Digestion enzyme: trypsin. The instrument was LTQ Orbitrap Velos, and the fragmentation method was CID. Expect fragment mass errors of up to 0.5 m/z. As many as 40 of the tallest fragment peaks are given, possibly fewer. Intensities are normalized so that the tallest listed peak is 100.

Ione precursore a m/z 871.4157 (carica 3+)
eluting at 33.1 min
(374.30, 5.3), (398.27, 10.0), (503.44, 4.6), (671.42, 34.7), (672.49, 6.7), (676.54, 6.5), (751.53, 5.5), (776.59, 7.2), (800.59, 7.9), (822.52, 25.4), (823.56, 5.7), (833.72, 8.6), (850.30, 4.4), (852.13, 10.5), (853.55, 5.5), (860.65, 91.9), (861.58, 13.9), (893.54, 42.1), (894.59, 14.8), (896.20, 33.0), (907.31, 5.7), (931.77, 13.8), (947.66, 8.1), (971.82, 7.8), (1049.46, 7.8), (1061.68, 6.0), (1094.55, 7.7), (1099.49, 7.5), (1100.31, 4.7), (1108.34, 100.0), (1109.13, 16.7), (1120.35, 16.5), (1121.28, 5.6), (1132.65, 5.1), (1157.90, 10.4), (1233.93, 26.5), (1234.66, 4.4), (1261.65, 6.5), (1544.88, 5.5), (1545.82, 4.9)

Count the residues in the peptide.
It contains 24 residues.

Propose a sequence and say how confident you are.
VAQVPQQAAPAAEEQM(ox)M(ox)EPAENLK (prob. 99%)

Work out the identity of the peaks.
y3 374.30 | y4 503.44 | y6 671.42 | y7 800.59 | y8 947.66 | y9 1094.55 | y11(2+) 676.54 | y13(2+) 776.59 | y15(2+) 860.65 | y16(2+) 896.20 | y17(2+) 931.77 | y20(2+) 1108.34 | y21(2+) 1157.90 | b4 398.27 | b7 751.53 | b8 822.52 | b9 893.54 | b11 1061.68 | b12 1132.65 | b13 1261.65 | b16(2+) 833.72 | b21(2+) 1120.35 | b23(2+) 1233.93 | y6 iso1 672.49 | b8 iso1 823.56 | b9 iso1 894.59

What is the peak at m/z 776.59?
Identity of m/z 776.59: y13(2+) - the last 13 residues (AEEQMMEPAENLK), charge 2+.

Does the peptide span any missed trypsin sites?
The peptide contains none.

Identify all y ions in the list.
y3, y4, y6, y7, y8, y9, y11, y13, y15, y16, y17, y20 and y21.